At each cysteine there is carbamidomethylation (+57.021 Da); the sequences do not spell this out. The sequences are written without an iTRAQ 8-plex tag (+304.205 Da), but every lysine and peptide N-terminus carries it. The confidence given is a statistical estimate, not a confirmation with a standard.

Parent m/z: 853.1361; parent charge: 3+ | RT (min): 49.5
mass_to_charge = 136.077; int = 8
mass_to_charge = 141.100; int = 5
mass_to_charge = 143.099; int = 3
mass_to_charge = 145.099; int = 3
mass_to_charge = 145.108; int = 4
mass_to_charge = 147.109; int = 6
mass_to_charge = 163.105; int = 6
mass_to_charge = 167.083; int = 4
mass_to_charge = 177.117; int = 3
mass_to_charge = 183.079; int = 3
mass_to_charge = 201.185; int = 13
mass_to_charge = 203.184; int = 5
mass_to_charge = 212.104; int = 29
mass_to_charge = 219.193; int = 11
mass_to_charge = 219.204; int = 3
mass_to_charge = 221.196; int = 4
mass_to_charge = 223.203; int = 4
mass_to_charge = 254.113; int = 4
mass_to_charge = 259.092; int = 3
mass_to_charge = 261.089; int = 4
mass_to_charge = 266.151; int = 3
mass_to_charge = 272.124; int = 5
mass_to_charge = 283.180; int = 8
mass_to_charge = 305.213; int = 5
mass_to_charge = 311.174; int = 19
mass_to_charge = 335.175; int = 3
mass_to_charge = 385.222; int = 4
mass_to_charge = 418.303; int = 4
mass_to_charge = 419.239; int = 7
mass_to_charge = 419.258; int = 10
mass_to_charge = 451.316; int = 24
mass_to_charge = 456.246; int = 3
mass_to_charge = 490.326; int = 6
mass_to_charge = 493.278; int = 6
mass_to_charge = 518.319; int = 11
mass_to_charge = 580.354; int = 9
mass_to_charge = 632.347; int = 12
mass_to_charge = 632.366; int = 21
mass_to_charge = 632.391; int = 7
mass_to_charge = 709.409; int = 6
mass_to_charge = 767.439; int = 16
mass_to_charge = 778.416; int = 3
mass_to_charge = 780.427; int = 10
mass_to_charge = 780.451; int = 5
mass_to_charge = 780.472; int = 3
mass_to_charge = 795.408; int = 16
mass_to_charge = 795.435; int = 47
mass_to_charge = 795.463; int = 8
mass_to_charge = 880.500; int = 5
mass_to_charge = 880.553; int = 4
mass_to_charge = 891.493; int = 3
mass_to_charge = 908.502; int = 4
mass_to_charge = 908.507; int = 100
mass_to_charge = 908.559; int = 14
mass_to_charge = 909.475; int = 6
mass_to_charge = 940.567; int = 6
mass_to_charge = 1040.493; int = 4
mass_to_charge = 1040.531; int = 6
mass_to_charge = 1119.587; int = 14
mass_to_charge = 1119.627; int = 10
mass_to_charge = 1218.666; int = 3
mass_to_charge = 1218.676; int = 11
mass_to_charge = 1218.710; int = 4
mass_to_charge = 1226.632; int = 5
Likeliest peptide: NVNYLPNVLSVMEAEEK
Confidence in the match: 99%
Modifications: only the fixed ones
Molecular formula: C99[13C]14H185N27[15N]2O35S
Calculated monoisotopic mass: 2556.3719 Da
Cleavages seen: 14 of 16
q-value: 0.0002
Measured neutral mass: 2556.386 Da
Stretches of unproven order: P6-N7, S10-V11
Interpreted peaks: b5 at 908.507, b4 at 795.435, internal PN at 212.104, y1 at 451.316, b3 at 632.366, internal PNV at 311.174, a4 at 767.439, b8 at 1218.676, b2 at 518.319, b7 at 1119.627, b1 at 419.258, y2 at 580.354, immonium Y at 136.077, y6 at 1040.531, a2 at 490.326, y5 at 909.475, y3 at 709.409, tag ion at 305.213, y4 at 780.451, y8 at 1226.632, internal ME at 261.089, b5-NH3 at 891.493, internal EE at 259.092, b4-NH3 at 778.416

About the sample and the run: In terms of species, the sample is from Arachis hypogaea. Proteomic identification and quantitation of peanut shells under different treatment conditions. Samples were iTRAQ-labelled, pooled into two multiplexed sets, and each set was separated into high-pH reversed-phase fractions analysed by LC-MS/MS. The protein sample was treated with trypsin for digestion. Instrument for these spectra: TripleTOF 5600.